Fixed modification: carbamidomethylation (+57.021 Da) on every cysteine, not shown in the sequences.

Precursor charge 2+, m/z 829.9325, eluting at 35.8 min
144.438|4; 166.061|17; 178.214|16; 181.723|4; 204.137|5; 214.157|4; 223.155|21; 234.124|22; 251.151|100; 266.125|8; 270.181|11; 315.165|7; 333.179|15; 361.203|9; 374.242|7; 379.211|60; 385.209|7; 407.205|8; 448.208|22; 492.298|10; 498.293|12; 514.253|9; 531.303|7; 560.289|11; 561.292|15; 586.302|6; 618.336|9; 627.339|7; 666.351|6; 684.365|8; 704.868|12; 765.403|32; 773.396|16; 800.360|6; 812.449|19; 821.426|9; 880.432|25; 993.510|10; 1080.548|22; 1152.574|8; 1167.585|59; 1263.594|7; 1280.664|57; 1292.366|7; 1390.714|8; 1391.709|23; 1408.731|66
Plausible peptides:
#1 LHQLSSIDFSGGNRK, confident, 99%
Formula: C71H115N23O23; Theoretical neutral mass: 1657.8536 Da; Mass error: -1.9 ppm; Explained intensity: 68%; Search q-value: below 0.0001; From protein: Low-density lipoprotein receptor-related protein 8 (LRP8, Q14114); Residues: 605-619; Taxon: Homo sapiens; Observed mass: 1657.850 Da; Order taken from the database: G11-K15
Peak annotations:
| m/z | ion |
|---|---|
| 223.155 | a2+ |
| 251.151 | b2+ |
| 266.125 | int. HQ |
| 361.203 | b3-H2O+ |
| 379.211 | b3+ |
| 492.298 | b4+ |
| 531.303 | y5+ |
| 618.336 | y6+ |
| 704.868 | y13++ |
| 765.403 | y7+ |
| 773.396 | y14++ |
| 821.426 | p-NH3++ |
| 880.432 | y8+ |
| 993.510 | y9+ |
| 1080.548 | y10+ |
| 1167.585 | y11+ |
| 1280.664 | y12+ |
| 1390.714 | y13-H2O+ |
| 1391.709 | y13-NH3+ |
| 1408.731 | y13+ |

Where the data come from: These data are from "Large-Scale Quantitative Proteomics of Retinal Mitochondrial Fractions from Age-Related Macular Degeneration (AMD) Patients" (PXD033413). Taxonomy: Homo sapiens. Sample conditions: material: retinal pigment epithelium, organelle-enriched fraction; clinical group: early AMD (Minnesota Grading System stage 2). Proteolysis: trypsin. The mass spectrometer was Orbitrap Fusion Lumos.